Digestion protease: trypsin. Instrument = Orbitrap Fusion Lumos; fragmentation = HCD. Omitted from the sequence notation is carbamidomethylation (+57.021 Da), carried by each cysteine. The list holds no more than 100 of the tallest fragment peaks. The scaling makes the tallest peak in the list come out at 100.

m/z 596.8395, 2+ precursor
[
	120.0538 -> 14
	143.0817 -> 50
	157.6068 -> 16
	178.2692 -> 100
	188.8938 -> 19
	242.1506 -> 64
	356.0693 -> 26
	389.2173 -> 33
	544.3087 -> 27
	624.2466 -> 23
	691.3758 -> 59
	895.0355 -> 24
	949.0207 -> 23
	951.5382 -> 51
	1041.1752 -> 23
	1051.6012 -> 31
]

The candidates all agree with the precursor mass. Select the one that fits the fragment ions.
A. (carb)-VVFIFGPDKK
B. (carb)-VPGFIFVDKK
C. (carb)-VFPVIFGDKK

A.

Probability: 0.85
Ion assignments: 242.15 b2 | 691.38 y6 | 951.54 y8 | 143.08 b1 | 389.22 b3 | 544.31 y5